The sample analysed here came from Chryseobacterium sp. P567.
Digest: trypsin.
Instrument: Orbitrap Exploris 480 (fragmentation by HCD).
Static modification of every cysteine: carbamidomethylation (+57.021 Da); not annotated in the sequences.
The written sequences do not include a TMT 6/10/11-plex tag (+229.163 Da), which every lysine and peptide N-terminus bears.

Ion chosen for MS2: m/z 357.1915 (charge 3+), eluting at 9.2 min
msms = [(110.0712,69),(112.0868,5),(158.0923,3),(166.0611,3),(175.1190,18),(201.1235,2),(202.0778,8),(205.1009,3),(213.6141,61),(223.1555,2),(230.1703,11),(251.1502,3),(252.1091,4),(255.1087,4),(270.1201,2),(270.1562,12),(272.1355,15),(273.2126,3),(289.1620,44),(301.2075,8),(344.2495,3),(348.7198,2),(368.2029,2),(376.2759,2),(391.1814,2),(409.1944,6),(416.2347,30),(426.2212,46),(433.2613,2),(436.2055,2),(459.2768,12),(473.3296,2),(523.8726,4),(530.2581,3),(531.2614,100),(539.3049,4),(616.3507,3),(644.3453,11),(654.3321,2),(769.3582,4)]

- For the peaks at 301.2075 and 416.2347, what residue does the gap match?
  For a gap of 115.0272, the match is aspartate (D), with residue mass 115.0269.

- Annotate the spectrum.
  - y1 +R, 175.1190
- y2 +N, 289.1620
- y3 +H, 426.2212
- y3(2+), 213.6141
- y4 +L, 539.3049
- y4(2+), 270.1562
- y5 +D, 654.3321
- y6 +D, 769.3582
- b1 +A, 301.2075
- b2 +D, 416.2347
- b3 +D, 531.2614
- b4 +L, 644.3453
- y1-NH3, 158.0923
- y2-NH3, 272.1355
- y3-NH3, 409.1944
- y3-NH3(2+), 205.1009
- a1, 273.2126
- a4, 616.3507
- int LH-CO, 223.1555
- int LH, 251.1502
- int HN, 252.1091
- immonium H, 110.0712
- immonium R-NH3, 112.0868
- intact tag, 230.1703

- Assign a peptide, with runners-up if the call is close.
  * ADDLHNR (confidence 99%)